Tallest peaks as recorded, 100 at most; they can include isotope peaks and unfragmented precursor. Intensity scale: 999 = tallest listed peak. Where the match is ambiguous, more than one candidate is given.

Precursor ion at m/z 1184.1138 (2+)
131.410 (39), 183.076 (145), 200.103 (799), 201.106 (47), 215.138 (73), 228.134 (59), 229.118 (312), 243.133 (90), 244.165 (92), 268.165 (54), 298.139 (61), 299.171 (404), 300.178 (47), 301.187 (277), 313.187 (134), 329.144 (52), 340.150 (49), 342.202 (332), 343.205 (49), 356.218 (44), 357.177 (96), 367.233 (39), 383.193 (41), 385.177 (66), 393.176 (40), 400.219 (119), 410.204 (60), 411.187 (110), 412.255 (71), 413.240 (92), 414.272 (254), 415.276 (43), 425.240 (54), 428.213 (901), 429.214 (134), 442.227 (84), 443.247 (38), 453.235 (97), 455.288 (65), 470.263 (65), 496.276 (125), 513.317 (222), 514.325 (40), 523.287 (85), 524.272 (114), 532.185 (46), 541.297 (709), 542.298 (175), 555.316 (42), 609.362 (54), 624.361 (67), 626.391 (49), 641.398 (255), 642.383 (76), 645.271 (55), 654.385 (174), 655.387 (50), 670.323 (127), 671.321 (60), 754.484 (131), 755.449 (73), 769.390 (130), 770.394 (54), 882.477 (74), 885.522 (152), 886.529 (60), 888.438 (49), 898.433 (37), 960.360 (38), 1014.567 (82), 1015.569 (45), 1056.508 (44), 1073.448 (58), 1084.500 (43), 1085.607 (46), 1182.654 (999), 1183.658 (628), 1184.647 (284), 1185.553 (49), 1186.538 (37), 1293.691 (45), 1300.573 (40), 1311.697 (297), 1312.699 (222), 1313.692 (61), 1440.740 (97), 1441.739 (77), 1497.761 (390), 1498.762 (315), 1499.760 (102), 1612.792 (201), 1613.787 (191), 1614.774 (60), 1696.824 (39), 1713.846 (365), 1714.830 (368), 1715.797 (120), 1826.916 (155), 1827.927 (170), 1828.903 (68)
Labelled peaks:
183.076: b2-17
200.103: b2
201.106: b2 isotope
215.138: int. IT
228.134: int. QV
229.118: int. VE
243.133: int. EI
244.165: y2
268.165: int. LGP
298.139: int. EPA
299.171: b3
300.178: b3 isotope
301.187: y3
342.202: int. VEI
343.205: int. VEI isotope
356.218: int. EII
357.177: int. QVE
367.233: int. VLGP
400.219: a4
410.204: b4-18
411.187: b4-17
414.272: y4
415.276: y4 isotope
428.213: b4
429.214: b4 isotope
443.247: int. IITD
455.288: int. VEII
470.263: int. QVEI
523.287: b5-18
524.272: b5-17
541.297: b5
542.298: b5 isotope
626.391: a6
641.398: y6
654.385: b6
655.387: b6 isotope
670.323: int. PAEMIQ
671.321: int. PAEMIQ isotope
754.484: y7
885.522: y8
886.529: y8 isotope
1014.567: y9
1015.569: y9 isotope
1056.508: b10
1085.607: y10
1293.691: y12-18
1311.697: y12
1312.699: y12 isotope
1313.692: y12 2nd isotope
1440.740: y13
1441.739: y13 isotope
1497.761: y14
1498.762: y14 isotope
1499.760: y14 2nd isotope
1612.792: y15
1613.787: y15 isotope
1696.824: y16-17
1713.846: y16
1826.916: y17
1827.927: y17 isotope
Candidates, best first:
* AQVEIITDGEEPAEMIQVLGPK	0.99
Mods: none | Molecular formula: C103H171N25O36S | Mass error: +3.9 ppm | Cleavages seen: 17 of 21 | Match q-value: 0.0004 | Protein's organism: Mus musculus | Precursor neutral mass: 2366.213 Da | Order not fixed by the main ion series: A1-Q2, E11-P12, Q17-V18, P21-K22

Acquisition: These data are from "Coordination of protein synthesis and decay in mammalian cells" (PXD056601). This sample is of Mus musculus origin. FASP digestion (TCEP reduction, iodoacetamide alkylation, trypsin/LysC), C18 StageTip desalting; nanoLC on 50 cm C18 column, 150 min gradient, Orbitrap Exploris 480, data-dependent HCD acquisition, label-free quantification. Proteins were proteolysed with trypsin. The spectra come from Orbitrap Exploris 480, and fragmentation was by HCD.